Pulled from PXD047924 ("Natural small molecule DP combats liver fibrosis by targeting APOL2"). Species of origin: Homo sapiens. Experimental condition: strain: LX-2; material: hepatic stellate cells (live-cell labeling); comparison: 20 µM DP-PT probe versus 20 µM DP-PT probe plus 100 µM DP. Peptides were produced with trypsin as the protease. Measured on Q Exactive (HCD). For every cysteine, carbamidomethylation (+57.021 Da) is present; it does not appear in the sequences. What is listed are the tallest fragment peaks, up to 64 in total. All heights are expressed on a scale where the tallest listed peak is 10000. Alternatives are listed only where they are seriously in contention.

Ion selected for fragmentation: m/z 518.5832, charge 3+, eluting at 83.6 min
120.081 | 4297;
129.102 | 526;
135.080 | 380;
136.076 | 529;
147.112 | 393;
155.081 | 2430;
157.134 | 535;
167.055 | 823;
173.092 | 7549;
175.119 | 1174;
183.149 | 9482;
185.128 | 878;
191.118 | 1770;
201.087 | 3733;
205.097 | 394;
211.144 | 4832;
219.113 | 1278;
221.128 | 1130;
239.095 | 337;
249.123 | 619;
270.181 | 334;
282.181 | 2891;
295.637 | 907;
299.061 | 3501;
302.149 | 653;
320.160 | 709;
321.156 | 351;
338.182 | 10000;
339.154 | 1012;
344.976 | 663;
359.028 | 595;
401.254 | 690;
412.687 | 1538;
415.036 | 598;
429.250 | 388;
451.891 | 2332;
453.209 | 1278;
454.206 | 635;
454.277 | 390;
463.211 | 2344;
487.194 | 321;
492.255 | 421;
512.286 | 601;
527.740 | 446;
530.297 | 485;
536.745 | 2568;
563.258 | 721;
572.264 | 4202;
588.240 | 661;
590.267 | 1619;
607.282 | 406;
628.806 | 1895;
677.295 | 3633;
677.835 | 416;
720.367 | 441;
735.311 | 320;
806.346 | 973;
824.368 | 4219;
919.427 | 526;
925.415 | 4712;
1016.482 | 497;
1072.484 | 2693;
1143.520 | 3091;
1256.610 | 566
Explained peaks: none
Best match: unidentified
Measured neutral mass: 1552.728 Da